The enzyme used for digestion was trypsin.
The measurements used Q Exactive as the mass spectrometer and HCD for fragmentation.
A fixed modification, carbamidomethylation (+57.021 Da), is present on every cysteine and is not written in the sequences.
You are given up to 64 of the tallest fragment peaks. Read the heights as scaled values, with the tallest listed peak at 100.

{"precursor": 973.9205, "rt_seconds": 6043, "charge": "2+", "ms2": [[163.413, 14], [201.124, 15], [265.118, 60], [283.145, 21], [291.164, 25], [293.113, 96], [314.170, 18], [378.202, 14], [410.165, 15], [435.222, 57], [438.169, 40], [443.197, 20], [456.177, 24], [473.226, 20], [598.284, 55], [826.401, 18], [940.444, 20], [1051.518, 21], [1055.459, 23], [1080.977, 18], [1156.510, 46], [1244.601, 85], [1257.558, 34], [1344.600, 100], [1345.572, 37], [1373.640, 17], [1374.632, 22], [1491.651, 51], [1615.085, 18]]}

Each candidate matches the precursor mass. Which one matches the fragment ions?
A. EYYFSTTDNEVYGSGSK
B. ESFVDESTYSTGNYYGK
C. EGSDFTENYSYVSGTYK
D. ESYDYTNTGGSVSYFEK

Candidate A.

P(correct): 0.99
Peak annotations: 291.164 [y3 +GSK], 378.202 [y4 +S], 435.222 [y5 +G], 598.284 [y6 +Y], 826.401 [y8 +EV], 940.444 [y9 +N], 1055.459 [y10 +D], 1156.510 [y11 +T], 1257.558 [y12 +T], 1344.600 [y13 +S], 1491.651 [y14 +F], 293.113 [b2 +EY], 456.177 [b3 +Y], 438.169 [b3-H2O], 265.118 [a2]